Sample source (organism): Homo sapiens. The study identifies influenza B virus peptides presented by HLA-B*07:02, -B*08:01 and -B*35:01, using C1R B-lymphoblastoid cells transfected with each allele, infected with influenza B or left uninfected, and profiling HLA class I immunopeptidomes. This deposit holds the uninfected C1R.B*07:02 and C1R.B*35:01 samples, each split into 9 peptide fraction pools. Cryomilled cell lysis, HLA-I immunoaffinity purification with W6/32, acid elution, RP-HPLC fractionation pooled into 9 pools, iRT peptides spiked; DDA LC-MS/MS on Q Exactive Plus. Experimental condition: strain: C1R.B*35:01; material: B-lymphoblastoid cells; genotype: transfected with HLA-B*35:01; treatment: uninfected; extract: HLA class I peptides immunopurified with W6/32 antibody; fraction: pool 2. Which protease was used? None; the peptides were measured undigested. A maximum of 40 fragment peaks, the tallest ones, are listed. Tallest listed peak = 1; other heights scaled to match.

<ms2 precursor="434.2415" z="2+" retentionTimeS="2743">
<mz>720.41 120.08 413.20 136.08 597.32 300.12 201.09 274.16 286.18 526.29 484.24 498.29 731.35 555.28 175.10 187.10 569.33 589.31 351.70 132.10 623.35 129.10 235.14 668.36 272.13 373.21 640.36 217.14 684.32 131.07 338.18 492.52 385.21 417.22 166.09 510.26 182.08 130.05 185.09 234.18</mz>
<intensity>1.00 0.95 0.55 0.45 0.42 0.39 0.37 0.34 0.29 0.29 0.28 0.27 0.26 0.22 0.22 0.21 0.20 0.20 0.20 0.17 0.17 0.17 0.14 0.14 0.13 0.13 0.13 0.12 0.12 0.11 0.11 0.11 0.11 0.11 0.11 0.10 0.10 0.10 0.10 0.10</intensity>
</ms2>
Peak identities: {"132.10": "y_1", "286.18": "y_3", "373.21": "y_4", "510.26": "y_5", "623.35": "y_6", "720.41": "y_7", "351.70": "y_7-H2O++", "217.14": "a_2", "338.18": "LHS internal", "589.31": "PLHSPG internal"}
Top candidate: FPLHSPGL - almost certain, 99%
Molecular formula: C42H62N10O10; Calculated mass: 866.4650 Da; Error: +3.9 ppm; Matched intensity: 26%; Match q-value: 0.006; Protein match: Calcineurin-binding protein cabin-1 (CABIN1, Q9Y6J0); Residues the ladder does not order: P6-G7